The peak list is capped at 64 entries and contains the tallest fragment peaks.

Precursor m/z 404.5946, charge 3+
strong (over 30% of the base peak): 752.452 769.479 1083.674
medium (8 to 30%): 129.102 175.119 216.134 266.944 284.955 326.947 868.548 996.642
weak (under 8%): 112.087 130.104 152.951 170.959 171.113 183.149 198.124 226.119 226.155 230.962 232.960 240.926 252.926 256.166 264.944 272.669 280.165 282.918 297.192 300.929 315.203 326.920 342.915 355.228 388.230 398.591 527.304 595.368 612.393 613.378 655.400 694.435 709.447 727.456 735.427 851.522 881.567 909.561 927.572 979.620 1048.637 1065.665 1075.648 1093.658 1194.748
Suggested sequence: KSKVPKRAAAR [confident, 99%]
Formula: C52H98N20O13; Error: -0.2 ppm; Bonds covered: 7 of 10; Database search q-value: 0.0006; Protein match: 26S rRNA (cytosine-C(5))-methyltransferase nsun-1 (nsun-1, Q9TYV5); Protein's organism: Caenorhabditis elegans; Cleavage: one end was not made by the enzyme; Residues whose order the peaks leave open: P5-K6
Marked peaks: {"y10": 1083.674, "y7-NH3": 752.452, "y7": 769.479, "y9": 996.642, "y8": 868.548, "b2": 216.134, "y1": 175.119, "y8-NH3": 851.522, "internal SKV": 315.203, "y4": 388.230, "y10-H2O": 1065.665, "internal SKV-H2O": 297.192, "y6-NH3": 655.400, "b2-H2O": 198.124, "y5-NH3": 527.304, "internal PKRAAA": 595.368, "internal PK": 226.155, "prec-H2O+++": 398.591, "imm R-NH3": 112.087, "y9-NH3": 979.620, "y5++": 272.669}

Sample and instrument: Species sampled: Caenorhabditis elegans. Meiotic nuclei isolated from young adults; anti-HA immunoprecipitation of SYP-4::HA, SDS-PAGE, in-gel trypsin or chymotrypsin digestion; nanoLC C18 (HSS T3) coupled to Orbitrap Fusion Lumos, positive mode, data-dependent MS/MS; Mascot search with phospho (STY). Conditions of this sample: strain: syp-4::ha(ie29); gfp::cosa-1(meIs8); genotype: HA-tagged SYP-4, GFP-tagged COSA-1; material: meiotic nuclei from germline; time: young adult (48 hours after L1); medium: peptone-enriched nematode growth medium with E. coli OP50; treatment: bait: anti-HA antibody (SYP-4::HA); extract: anti-HA immunoprecipitation, in-gel digestion. enzyme=chymotrypsin.